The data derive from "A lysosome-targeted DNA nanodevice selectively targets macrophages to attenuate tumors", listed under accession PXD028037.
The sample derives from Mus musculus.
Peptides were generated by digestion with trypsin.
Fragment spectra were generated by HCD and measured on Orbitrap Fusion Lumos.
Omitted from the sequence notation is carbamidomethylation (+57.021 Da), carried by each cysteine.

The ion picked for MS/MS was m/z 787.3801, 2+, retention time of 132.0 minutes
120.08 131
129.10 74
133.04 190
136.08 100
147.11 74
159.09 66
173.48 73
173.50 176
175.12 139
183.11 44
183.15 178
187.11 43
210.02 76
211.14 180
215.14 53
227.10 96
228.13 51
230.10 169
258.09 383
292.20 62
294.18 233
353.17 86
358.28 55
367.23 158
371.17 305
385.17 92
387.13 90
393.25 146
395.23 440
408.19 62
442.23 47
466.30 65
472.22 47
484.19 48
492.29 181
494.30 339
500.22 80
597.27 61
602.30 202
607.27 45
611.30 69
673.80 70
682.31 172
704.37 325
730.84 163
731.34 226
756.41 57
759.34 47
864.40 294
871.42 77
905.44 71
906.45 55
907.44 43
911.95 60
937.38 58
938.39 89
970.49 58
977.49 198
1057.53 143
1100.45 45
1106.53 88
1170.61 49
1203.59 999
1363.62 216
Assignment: LPCPELCPDAVFR
Confidence: 0.99
Modified residues: only the fixed ones
Monoisotopic mass: 1572.7429 Da
Mass error: +1.8 ppm
Share of listed intensity explained: 60%
From protein: Tyrosine-protein kinase Fes/Fps (Fes, P16879)
Protein's organism: Mus musculus
Precursor neutral mass: 1572.746 Da
Peak identities:
120.08,Imm-F
133.04,Imm-C(cam)
175.12,y1
183.15,a2
211.14,b2
227.10,int. PE
230.10,int. PC-CO
258.09,int. PC
353.17,b3-H2O
371.17,b3
387.13,int. CPE
484.19,int. PCPE
492.29,y4
500.22,int. CPEL
597.27,b5
602.30,y10++
673.80,y11-NH3++
682.31,y11++
704.37,y6
730.84,y12++
731.34,y12++ iso1
864.40,y7
977.49,y8
1106.53,y9
1203.59,y10
1363.62,y11